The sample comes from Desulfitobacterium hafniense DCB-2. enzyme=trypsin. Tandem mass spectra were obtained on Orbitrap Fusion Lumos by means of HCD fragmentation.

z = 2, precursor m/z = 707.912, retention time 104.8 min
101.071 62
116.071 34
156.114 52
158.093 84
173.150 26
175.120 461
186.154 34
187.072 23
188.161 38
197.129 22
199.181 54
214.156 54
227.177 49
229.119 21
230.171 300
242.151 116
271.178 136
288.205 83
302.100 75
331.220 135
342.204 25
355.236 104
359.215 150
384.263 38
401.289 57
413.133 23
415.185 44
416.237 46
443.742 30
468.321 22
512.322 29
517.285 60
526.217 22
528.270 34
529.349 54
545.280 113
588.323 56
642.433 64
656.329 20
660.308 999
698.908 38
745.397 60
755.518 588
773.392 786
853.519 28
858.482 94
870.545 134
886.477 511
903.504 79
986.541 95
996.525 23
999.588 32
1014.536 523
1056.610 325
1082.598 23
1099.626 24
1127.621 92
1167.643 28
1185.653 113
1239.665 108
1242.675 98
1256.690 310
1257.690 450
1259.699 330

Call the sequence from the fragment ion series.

The 2+ precursor ion, m/z 707.912, has neutral mass 1413.809 Da.

y ions read from the C-terminal end; the starting point is water plus a proton (19.018):
y1 175.120: +156.102 = R
y2 288.205: +113.085 = L/I
y3 401.289: +113.084 = L/I
y4 529.349: +128.060 = Q
y5 642.433: +113.084 = L/I
y6 755.518: +113.085 = L/I
y7 870.545: +115.027 = D
y8 999.588: +129.043 = E
y9 1056.610: +57.022 = G
Gap from the last y ion to MH+: 358.21 = E with the terminal +229.16

b series, N-terminal residue first, counted from a proton (1.007):
b1 359.215: +358.208 = E with the terminal +229.16
b2 416.237: +57.022 = G
b3 545.280: +129.043 = E
b4 660.308: +115.028 = D
b5 773.392: +113.084 = L/I
b6 886.477: +113.085 = L/I
b7 1014.536: +128.059 = Q
b8 1127.621: +113.085 = L/I
How far from the last b ion to MH+ minus water? 269.19 = perhaps L/I + R (order unknown)

The assignment is [+229.1629]-EGEDLLQILR, and calculation gives its mass as 1413.803 Da. These steps cannot tell L from I.

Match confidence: near certain
Fragment matches: 175.120 y_1 +R, 288.205 y_2 +L, 401.289 y_3 +I, 529.349 y_4 +Q, 642.433 y_5 +L, 755.518 y_6 +L, 870.545 y_7 +D, 999.588 y_8 +E, 1056.610 y_9 +G, 359.215 b_1 +[+229.1629]-E, 416.237 b_2 +G, 545.280 b_3 +E, 660.308 b_4 +D, 773.392 b_5 +L, 886.477 b_6 +L, 1014.536 b_7 +Q, 1127.621 b_8 +I, 158.093 y_1-NH3, 271.178 y_2-NH3, 384.263 y_3-NH3, 512.322 y_4-NH3, 853.519 y_7-NH3, 996.525 b_7-H2O, 331.220 a_1, 517.285 a_3, 745.397 a_5, 858.482 a_6, 986.541 a_7, 1099.626 a_8, 698.908 prec-H2O²⁺, 187.072 GE internal, 199.181 LL-CO internal, 214.156 LQ-CO internal, 227.177 LL internal, 229.119 DL internal, 242.151 LQ internal, 302.100 GED internal, 342.204 DLL internal, 355.236 LLQ internal, 415.185 GEDL internal, 468.321 LLQI internal, 101.071 Imm-Q, 230.171 cleaved tag